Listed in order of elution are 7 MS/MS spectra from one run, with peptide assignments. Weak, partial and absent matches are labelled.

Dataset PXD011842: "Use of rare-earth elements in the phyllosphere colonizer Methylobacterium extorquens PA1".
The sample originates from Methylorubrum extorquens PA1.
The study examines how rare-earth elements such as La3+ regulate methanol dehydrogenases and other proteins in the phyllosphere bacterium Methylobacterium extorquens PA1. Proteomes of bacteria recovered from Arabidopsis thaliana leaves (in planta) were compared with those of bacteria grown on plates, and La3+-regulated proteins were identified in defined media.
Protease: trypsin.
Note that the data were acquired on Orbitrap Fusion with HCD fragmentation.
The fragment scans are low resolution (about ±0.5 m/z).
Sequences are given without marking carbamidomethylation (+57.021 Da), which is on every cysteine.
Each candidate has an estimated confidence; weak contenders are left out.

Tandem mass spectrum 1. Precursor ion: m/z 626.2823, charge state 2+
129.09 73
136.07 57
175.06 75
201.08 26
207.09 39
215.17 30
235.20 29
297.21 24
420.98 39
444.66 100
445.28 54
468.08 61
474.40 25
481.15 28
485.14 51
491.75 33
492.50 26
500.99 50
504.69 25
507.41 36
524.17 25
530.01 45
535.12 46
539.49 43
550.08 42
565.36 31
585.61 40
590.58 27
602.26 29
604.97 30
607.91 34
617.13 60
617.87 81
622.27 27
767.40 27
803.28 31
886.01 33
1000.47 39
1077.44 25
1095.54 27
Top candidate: no confident match
Measured neutral mass: 1250.550 Da

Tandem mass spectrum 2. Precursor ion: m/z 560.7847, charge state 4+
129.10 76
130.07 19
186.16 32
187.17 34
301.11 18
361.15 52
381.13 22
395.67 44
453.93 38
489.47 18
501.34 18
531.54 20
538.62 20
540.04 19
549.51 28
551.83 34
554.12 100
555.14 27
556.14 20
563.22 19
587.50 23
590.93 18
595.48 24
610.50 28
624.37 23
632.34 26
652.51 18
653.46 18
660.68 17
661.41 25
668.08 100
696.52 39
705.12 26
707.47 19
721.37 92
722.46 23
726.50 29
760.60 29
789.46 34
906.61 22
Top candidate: RPVIEGHMGELNGKPSTMTGK picked at isotope +1, probability 0.90
PTMs: none
Elemental formula: C94H159N29O30S2
Monoisotopic mass: 2238.1249 Da
Measured neutral mass: 2239.110 Da (M+1 peak)
Assignments:
m/z 554.12: b(10)^2+
m/z 721.37: y(7)
m/z 129.10: a(1) or y(1)-H2O
m/z 361.15: y(7)^2+
m/z 395.67: b(7)^2+
m/z 453.93: y(9)^2+
m/z 789.46: b(7)
m/z 186.16: y(2)-H2O
m/z 610.50: b(11)^2+
m/z 595.48: b(5)
m/z 624.37: y(6)
m/z 722.46: y(7) M+1
m/z 906.61: y(9)
m/z 652.51: b(6)
m/z 489.47: b(9)^2+
m/z 660.68: y(13)^2+

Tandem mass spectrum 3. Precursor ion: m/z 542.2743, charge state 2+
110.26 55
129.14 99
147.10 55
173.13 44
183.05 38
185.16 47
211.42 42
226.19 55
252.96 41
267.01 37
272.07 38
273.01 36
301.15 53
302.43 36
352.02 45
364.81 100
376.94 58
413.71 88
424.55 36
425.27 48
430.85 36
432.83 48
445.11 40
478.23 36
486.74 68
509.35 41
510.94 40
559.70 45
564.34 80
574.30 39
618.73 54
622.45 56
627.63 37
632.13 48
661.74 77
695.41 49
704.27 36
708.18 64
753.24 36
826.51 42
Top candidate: not identified
Measured neutral mass: 1082.534 Da

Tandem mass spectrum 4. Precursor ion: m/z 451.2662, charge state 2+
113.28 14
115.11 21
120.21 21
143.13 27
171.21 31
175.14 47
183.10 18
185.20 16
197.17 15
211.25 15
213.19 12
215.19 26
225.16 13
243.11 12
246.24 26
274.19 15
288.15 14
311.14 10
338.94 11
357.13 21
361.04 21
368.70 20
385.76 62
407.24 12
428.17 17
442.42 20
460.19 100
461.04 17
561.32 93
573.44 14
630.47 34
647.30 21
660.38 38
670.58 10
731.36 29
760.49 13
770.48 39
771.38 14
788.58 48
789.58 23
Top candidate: IGTGLVWR, probability 0.99
PTMs: none
Elemental formula: C42H68N12O10
Monoisotopic mass: 900.5181 Da
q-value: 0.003
Measured neutral mass: 900.518 Da
Assignments:
m/z 460.19: y(3)
m/z 788.58: y(7)
m/z 175.14: y(1)
m/z 630.47: y(5)
m/z 171.21: b(2)
m/z 731.36: y(6)
m/z 143.13: a(2)
m/z 789.58: y(7) M+1
m/z 361.04: y(2)
m/z 461.04: y(3) M+1
m/z 573.44: y(4)
m/z 311.14: b(4)-H2O

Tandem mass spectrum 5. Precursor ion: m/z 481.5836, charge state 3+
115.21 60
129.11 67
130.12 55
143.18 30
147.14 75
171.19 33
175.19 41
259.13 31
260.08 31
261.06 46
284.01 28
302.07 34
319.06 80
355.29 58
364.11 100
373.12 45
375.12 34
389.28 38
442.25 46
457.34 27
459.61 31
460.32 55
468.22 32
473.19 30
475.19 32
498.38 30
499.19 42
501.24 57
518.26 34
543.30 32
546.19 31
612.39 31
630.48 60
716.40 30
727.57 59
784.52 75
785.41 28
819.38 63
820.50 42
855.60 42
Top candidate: SGLRSSQAPPSAER, probability 0.65
Measured neutral mass: 1441.729 Da
Assignments:
m/z 364.11: y(7)^2+
m/z 727.57: y(7)
m/z 501.24: b(5)
m/z 855.60: y(8)
m/z 175.19: y(1)
m/z 375.12: y(3)
m/z 716.40: b(7)

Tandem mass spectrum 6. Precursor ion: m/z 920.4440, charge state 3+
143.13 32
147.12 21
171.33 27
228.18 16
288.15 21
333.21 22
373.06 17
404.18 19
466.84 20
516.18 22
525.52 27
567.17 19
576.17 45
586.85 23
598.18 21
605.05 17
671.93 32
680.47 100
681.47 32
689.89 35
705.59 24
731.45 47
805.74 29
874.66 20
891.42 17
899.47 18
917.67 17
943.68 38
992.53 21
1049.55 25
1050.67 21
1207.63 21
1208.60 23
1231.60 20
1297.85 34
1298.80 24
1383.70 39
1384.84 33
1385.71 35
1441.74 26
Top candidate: unidentified
Measured neutral mass: 2758.310 Da

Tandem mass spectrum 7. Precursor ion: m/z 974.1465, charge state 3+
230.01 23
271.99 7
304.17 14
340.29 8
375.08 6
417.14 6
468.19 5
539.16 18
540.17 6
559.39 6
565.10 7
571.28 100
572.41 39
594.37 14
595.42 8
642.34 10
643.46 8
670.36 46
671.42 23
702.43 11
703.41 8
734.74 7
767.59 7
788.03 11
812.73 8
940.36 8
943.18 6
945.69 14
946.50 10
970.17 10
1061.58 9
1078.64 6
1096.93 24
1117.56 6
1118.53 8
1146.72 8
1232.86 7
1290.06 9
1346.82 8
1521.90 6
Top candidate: no reliable match
Measured neutral mass: 2919.418 Da